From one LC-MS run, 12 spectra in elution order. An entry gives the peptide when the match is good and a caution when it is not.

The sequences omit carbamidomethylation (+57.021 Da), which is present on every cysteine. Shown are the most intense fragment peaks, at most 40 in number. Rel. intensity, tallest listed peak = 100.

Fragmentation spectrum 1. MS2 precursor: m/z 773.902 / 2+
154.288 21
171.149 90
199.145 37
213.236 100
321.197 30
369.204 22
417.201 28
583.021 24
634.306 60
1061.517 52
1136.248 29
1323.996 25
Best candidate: VVSSIEQK(ac)TEGAEK
Confidence: 0.60
Fragment matches:
  634.306 y6
  1061.517 y9 +EQK(ac)
  199.145 b2 +VV
  171.149 a2
  417.201 SSIE internal

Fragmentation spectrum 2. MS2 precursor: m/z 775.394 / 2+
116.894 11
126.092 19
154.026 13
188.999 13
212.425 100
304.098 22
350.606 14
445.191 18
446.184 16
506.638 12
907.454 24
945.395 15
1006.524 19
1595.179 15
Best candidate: NCK(ac)VVFSQQELR
Confidence: 0.85
Alternative assignments: (ac)-NCKVVFSQQELR (confidence 0.05)
Intensity explained: 26%
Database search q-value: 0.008
Fragment matches for the first candidate:
  907.454 y7
  1006.524 y8 +V
  445.191 b3 +NCK(ac)
  126.092 Imm-K(ac)-NH3

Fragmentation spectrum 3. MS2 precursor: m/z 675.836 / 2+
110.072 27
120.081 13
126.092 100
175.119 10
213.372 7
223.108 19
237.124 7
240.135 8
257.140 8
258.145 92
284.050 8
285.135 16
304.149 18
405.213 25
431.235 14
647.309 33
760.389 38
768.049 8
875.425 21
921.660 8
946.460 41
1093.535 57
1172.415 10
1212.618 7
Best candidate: SK(ac)FADLSEAANR
Confidence: 0.95
Intensity explained: 76%
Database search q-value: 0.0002
Fragment matches:
  175.119 y1 +R
  431.235 y4 +AAN
  647.309 y6 +SE
  760.389 y7 +L
  875.425 y8 +D
  946.460 y9 +A
  1093.535 y10 +F
  258.145 b2 +SK(ac)
  405.213 b3 +F
  240.135 b2-H2O
  120.081 Imm-F
  126.092 Imm-K(ac)-NH3

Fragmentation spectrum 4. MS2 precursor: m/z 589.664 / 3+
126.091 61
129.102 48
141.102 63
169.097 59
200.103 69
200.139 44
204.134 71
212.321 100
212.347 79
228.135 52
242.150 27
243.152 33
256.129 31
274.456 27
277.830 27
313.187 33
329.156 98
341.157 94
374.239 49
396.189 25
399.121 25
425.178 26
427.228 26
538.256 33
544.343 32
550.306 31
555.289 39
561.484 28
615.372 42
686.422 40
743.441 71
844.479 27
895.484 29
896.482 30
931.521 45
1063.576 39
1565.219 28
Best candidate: GAAQNIIPASTGAAK(ac)AVGK
Confidence: 0.99
Intensity explained: 47%
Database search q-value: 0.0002
Fragment matches:
  204.134 y2 +GK
  374.239 y4 +AV
  544.343 y5 +K(ac)
  686.422 y7 +AA
  743.441 y8 +G
  844.479 y9 +T
  931.521 y10 +S
  550.306 y12 2+ +PA
  200.103 b3 +GAA
  555.289 b6 +QNI
  129.102 y1-H2O
  425.178 b5-NH3
  538.256 b6-NH3
  228.135 AVG internal
  256.129 PAS internal
  313.187 AAK(ac) internal
  427.228 AQNI internal
  126.091 Imm-K(ac)-NH3

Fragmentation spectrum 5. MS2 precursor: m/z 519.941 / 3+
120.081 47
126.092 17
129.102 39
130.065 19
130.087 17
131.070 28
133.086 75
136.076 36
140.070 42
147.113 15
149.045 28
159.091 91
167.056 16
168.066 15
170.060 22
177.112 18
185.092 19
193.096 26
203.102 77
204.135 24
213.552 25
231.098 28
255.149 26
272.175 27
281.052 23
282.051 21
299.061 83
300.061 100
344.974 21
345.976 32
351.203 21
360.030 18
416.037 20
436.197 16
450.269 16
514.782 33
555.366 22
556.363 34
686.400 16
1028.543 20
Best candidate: TEWLDGK(ac)HVVFGK
Confidence: 0.99
Intensity explained: 35%
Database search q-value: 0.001
Fragment matches:
  147.113 y1 +K
  204.135 y2 +G
  351.203 y3 +F
  450.269 y4 +V
  686.400 y6 +HV
  514.782 y9 2+ +DGK(ac)
  231.098 b2 +TE
  129.102 y1-H2O
  130.087 y1-NH3
  203.102 a2
  120.081 Imm-F
  126.092 Imm-K(ac)-NH3
  159.091 Imm-W

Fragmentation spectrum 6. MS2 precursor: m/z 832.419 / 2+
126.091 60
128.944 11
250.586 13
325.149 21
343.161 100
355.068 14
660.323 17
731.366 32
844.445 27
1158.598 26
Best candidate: DGK(ac)YSQVLANGLDNK
Confidence: 0.90
Intensity explained: 88%
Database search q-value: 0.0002
Fragment matches:
  660.323 y6
  731.366 y7 +A
  844.445 y8 +L
  1158.598 y11 +SQV
  343.161 b3 +DGK(ac)
  325.149 b3-H2O
  126.091 Imm-K(ac)-NH3

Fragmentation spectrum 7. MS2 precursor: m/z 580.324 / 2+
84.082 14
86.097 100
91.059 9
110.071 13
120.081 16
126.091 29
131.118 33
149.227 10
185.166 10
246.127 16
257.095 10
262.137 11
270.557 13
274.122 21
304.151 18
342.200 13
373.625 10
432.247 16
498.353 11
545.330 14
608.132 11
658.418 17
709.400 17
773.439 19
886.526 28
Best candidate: ICLDILK(ac)DK
Confidence: 0.80
Alternative assignments: ICLDILKDK(ac) (confidence 0.20)
Fragment matches for the first candidate:
  262.137 y2 +DK
  432.247 y3 +K(ac)
  545.330 y4 +L
  658.418 y5 +I
  773.439 y6 +D
  886.526 y7 +L
  274.122 b2 +IC
  246.127 a2
  84.082 Imm-K-NH3
  86.097 Imm-L/I
  126.091 Imm-K(ac)-NH3

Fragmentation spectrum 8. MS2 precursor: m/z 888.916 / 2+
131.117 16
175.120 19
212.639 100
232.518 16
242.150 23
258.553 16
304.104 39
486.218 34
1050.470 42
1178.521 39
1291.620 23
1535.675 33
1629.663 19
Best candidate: LQDEIQNMK(ac)EEMAR
Confidence: 0.90
Intensity explained: 51%
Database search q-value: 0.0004
Fragment matches:
  175.120 y1 +R
  1050.470 y8
  1178.521 y9 +Q
  1291.620 y10 +I
  1535.675 y12 +DE
  242.150 b2 +LQ
  486.218 b4 +DE

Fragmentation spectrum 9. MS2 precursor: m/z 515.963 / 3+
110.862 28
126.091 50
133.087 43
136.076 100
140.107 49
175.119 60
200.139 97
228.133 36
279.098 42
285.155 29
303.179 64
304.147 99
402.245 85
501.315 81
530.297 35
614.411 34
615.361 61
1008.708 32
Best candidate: NLLSVAYK(ac)NVVGAR
Confidence: 0.90
Intensity explained: 65%
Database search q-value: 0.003
Fragment matches:
  175.119 y1 +R
  303.179 y3 +GA
  402.245 y4 +V
  501.315 y5 +V
  615.361 y6 +N
  228.133 b2 +NL
  200.139 a2
  285.155 K(ac)N internal
  126.091 Imm-K(ac)-NH3
  136.076 Imm-Y

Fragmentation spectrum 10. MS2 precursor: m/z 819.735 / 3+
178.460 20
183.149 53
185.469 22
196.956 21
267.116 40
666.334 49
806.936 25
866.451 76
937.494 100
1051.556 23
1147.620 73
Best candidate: MYQK(ac)GQETSTNPIASIFAWSR
Confidence: 0.55
Fragment matches:
  666.334 y5
  866.451 y7 +SI
  937.494 y8 +A
  1147.620 y10 +PI
  267.116 a2

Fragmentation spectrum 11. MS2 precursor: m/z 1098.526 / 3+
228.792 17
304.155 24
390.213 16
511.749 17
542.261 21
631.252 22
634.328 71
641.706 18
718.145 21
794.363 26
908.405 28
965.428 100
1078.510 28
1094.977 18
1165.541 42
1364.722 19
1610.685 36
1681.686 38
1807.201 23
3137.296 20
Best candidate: EEDKEPLIELFVK(ac)AGSDGESIGNCPFSQR
Confidence: 0.90
Intensity explained: 64%
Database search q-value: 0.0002
Fragment matches:
  390.213 y3 +SQR
  634.328 y5 +PF
  794.363 y6 +C
  908.405 y7 +N
  965.428 y8 +G
  1078.510 y9 +I
  1165.541 y10 +S
  1610.685 y15
  631.252 b5
  542.261 b9 2+

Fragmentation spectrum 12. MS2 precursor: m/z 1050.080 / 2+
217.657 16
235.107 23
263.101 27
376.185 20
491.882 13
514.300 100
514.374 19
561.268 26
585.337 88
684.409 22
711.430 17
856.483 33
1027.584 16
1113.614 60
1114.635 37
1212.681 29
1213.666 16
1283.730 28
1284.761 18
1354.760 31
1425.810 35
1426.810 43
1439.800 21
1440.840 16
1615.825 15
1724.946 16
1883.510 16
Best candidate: DFLAGGIAAAVSK(ac)TAVAPIER
Confidence: 0.99
Intensity explained: 71%
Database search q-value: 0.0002
Fragment matches:
  514.300 y4
  585.337 y5 +A
  684.409 y6 +V
  856.483 y8 +TA
  1113.614 y10 +SK(ac)
  1212.681 y11 +V
  1283.730 y12 +A
  1354.760 y13 +A
  1425.810 y14 +A
  263.101 b2 +DF
  376.185 b3 +L
  561.268 b6 +AGG
  235.107 a2
  1426.810 y14 iso1

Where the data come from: Organism: Mus musculus. The study follows how protein lysine acetylation changes during differentiation of mouse 3T3-L1 preadipocytes into mature adipocytes. Cells were sampled at the start of differentiation (day 0), an intermediate stage (day 5) and a terminal stage (day 10) in triplicate, and acetylated peptides were enriched and quantified label-free. The sample: strain: 3T3-L1; material: differentiating adipocyte cells; extract: acetyl-lysine peptide immunoaffinity enrichment. Digestion of the proteins employed trypsin. Acquisition was done on Q Exactive HF.